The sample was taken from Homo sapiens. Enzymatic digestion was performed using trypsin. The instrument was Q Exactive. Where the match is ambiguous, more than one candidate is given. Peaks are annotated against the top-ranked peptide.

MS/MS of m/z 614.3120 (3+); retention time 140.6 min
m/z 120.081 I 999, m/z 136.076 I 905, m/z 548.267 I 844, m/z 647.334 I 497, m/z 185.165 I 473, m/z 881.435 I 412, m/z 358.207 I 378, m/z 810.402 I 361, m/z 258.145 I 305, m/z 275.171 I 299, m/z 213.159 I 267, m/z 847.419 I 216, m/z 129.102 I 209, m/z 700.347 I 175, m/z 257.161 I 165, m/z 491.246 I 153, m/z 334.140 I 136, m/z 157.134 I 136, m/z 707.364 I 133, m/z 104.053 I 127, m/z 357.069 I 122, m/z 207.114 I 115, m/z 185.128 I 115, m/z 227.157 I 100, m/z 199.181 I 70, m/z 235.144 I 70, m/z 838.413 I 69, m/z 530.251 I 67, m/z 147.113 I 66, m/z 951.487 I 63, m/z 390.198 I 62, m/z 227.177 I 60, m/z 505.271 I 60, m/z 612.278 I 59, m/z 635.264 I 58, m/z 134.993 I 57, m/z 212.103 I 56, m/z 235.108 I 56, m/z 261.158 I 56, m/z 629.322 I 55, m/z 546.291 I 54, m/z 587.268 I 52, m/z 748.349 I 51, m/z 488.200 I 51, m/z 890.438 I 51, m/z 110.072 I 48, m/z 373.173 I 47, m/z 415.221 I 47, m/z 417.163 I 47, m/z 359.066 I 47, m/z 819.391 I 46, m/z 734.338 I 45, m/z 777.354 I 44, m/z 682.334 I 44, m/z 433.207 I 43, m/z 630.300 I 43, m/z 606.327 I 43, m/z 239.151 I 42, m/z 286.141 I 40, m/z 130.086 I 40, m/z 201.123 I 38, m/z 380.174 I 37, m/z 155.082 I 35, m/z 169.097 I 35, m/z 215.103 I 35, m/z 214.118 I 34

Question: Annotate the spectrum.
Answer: y1 = 147.113, y2 = 275.171, y3 = 390.198, y4 = 491.246, y5 = 548.267, y6 = 647.334, y7 = 810.402, y8 = 881.435, b2 = 213.159, b4 = 415.221, b7 = 700.347, b8 = 847.419, y1-H2O = 129.102, y1-NH3 = 130.086, y2-H2O = 257.161, y2-NH3 = 258.145, y3-NH3 = 373.173, b7-H2O = 682.334, a2 = 185.165, int(IA-CO) = 157.134, int(IA) = 185.128, int(LS) = 201.123, int(AY-CO) = 207.114, int(DV) = 215.103, int(AY) = 235.108, int(FI) = 261.158, int(VDA) = 286.141, int(DAF) = 334.140, int(SDVD) = 417.163, int(VDAF) = 433.207, imm. F = 120.081, imm. Y = 136.076

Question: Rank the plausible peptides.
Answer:
* VLSDVDAFIAYVGTDQK (prob. 0.90)

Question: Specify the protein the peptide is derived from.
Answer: Exportin-5 (XPO5, Q9HAV4), residues 688 to 704.